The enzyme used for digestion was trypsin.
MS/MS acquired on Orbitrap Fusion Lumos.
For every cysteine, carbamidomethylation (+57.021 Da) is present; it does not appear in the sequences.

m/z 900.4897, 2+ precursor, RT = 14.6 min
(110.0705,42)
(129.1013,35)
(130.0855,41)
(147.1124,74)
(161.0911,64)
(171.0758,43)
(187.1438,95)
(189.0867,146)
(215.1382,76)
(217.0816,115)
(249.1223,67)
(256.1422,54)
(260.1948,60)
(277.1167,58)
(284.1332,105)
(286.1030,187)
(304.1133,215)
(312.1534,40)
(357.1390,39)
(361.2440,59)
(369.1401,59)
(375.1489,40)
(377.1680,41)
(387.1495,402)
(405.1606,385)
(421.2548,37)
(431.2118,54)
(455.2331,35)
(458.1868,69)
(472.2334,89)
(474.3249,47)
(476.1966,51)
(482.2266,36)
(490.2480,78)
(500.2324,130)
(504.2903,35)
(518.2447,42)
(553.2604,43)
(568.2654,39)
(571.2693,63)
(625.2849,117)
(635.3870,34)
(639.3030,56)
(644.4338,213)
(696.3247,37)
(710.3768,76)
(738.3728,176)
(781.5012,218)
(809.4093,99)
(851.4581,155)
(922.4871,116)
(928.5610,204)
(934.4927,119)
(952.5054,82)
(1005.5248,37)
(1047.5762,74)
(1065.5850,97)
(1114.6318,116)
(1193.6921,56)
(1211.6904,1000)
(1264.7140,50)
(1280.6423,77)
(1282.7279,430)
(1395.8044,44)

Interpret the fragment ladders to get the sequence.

The precursor appears at m/z 900.4897 with charge 2+; its neutral mass is 1798.965 Da.

Series: y; read from: C-terminus; start: water plus a proton (19.018):
y1 147.1124: +128.0946 = K
y2 260.1948: +113.0824 = L/I
y3 361.2440: +101.0492 = T
y4 474.3249: +113.0809 = L/I
y6 644.4338: +170.1089 = a gap that could be A + V, or G + L/I
y8 928.5610: +284.1272 = a gap that could be F + H
y9 1114.6318: +186.0708 = W
y10 1211.6904: +97.0586 = P
y11 1282.7279: +71.0375 = A
y12 1395.8044: +113.0765 = L/I
Mass difference, last y ion to MH+: 404.17 = an unresolved gap

b ions, from the N-terminus, starting at a proton (1.007):
b2 189.0867: +188.0794 = a gap that could be G + M, or S + T
b3 304.1133: +115.0266 = D
b4 405.1606: +101.0473 = T
b5 518.2447: +113.0841 = L/I

Result: <gap 188.0794>DTLAPW<gap 284.1272><gap 170.1089>LTLK, incomplete where a mass is shown. L stands for leucine or isoleucine, which have the same mass.

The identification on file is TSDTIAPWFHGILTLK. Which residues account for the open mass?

Gap 188.0794 -> TS (188.080)
Gap 284.1272 -> FH (284.127)
Gap 170.1089 -> GI (170.106)
Calculated mass 1798.962 Da; observed 1798.965 Da.

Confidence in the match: very strong
Assignments: H immonium (110.07); y1-H2O (129.10); y1-NH3 (130.09); y1 (147.11); a2 (161.09); b2-H2O (171.08); internal TI-CO (187.14); b2 (189.09); internal TI (215.14); internal DT (217.08); y2 (260.19); b3-H2O (286.10); b3 (304.11); y3 (361.24); a4 (377.17); b4-H2O (387.15); b4 (405.16); internal HGIL (421.25); y4 (474.32); a5 (490.25); b5-H2O (500.23); b5 (518.24); internal PWFH (568.27); b6-H2O (571.27); internal PWFHG (625.28); y6 (644.43); internal PWFHGI (738.37); y8 (928.56); y9 (1114.63); y10 (1211.69); y11-H2O (1264.71); y11 (1282.73); y12 (1395.80)